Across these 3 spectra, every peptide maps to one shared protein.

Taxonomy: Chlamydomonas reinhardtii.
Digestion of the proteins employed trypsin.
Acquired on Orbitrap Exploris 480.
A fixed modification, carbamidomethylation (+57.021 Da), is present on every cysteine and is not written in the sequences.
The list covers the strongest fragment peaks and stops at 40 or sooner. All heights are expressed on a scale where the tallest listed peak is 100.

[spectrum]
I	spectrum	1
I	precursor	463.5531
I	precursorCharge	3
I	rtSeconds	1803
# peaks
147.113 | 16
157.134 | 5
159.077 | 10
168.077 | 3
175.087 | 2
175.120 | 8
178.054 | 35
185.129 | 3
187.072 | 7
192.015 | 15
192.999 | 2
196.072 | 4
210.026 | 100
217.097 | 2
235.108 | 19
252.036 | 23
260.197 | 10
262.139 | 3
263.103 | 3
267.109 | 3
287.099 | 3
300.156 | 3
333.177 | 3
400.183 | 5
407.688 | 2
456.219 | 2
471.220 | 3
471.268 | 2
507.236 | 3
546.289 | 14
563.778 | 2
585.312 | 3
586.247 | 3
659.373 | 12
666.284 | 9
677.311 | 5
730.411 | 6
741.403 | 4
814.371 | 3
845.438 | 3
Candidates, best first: {"DFIAQHSAADADK": "99%"}
Ions assigned:
235.108,a2
147.113,y1
677.311,y7
814.371,y8
262.139,y2
263.103,b2
333.177,y3
507.236,y10^2
407.688,y8^2
563.778,y11^2

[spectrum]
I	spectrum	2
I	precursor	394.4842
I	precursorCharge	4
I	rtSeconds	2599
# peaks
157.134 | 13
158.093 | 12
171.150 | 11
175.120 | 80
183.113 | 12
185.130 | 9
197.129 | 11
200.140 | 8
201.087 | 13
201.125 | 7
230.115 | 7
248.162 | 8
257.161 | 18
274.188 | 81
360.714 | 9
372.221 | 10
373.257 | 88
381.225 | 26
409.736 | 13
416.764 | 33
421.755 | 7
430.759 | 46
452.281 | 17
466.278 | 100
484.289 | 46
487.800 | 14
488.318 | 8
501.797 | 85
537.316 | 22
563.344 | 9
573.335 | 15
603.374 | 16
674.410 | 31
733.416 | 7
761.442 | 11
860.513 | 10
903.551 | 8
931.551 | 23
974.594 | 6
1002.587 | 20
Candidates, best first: {"LGVHRPTVAAAEVVR": "99%"}
Ions assigned:
466.278,b9^2
373.257,y3
501.797,b10^2
274.188,y2
175.120,y1
430.759,b8^2
484.289,y4-H2O
381.225,b7^2
931.551,b9
537.316,b11^2
1002.587,b10
257.161,y2-NH3
573.335,y5
201.087,internal AE
183.113,internal TV-H2O
158.093,y1-NH3
761.442,b7
860.513,b8
372.221,b7-H2O^2
563.344,b5
903.551,a9
421.755,b8-H2O^2
201.125,internal TV
974.594,a10

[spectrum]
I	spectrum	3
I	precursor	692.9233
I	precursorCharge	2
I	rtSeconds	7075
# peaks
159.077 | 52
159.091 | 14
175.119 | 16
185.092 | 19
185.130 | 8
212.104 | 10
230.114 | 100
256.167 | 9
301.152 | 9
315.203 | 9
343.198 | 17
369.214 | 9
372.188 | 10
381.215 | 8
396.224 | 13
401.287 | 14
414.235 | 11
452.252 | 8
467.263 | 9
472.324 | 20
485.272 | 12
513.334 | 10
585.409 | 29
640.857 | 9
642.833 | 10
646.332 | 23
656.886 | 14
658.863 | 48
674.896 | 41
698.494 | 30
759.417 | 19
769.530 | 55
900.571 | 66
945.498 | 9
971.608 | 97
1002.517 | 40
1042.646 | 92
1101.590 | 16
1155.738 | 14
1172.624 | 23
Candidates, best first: {"SAALAAMALLAILR": "99%"}
Ions assigned:
230.114,b3
971.608,y9
1042.646,y10
900.571,y8
769.530,y7
159.077,b2
698.494,y6
585.409,y5
472.324,y4
343.198,b4
175.119,y1
1155.738,y11
401.287,y3
396.224,b5-H2O
485.272,b6
414.235,b5
212.104,b3-H2O
315.203,a4
256.167,internal AAL
467.263,b6-H2O
185.130,internal AL
Another precursor seems to contribute: TGAMNSGDGIAVGWLGHASFK (3+, m/z 692.67): y3 381.215, y4 452.252, y6 646.332, y7 759.417, y8 945.498, y9 1002.517, y10 1101.590, y11 1172.624

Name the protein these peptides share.
hexokinase (CHLRE_02g117500v5, A8JGU7).

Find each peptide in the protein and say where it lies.
DFIAQHSAADADK (154-166), LGVHRPTVAAAEVVR (408-422), SAALAAMALLAILR (432-445).

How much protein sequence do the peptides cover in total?
The covered part amounts to 42 of 658 residues (6%).